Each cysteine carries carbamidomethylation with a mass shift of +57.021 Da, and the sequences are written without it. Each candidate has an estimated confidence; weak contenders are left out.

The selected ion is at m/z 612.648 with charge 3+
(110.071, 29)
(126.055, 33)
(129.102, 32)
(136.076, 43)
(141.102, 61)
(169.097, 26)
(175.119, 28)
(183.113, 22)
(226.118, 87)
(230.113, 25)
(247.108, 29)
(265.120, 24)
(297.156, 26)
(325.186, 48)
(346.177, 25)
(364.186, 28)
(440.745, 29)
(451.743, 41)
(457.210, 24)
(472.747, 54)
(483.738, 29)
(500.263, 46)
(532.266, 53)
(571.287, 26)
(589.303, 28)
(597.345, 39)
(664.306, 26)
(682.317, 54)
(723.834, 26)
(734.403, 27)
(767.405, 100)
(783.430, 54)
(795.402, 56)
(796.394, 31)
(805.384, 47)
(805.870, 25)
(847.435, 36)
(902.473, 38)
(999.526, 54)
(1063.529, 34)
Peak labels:
y1-H2O 129.102
immonium Y 136.076
a2 141.102
b2 169.097
b3 297.156
y8-CH4SO^2 451.743
y8^2 483.738
y9-CH4SO^2 500.263
y9^2 532.266
y8-CH4SO 902.473
y9-CH4SO 999.526
y9 1063.529
Plausible peptides:
- APQVYTIPPPKEQM(ox)AK with a sodium ion in place of a proton (+21.982 Da) (unlocalised), 40%
Measured neutral mass: 1834.922 Da

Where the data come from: The analysed material came from Arabidopsis thaliana. Recorded for this sample: material: seedlings, 3 days old; strain: Col-0; genotype: pACTIN2::FLAG-eL18y transgenic; extract: anti-FLAG immunoprecipitate; method: in-gel digest, nanoLC-MS/MS Q Exactive. The protease used was trypsin. Ion dissociation was performed by HCD.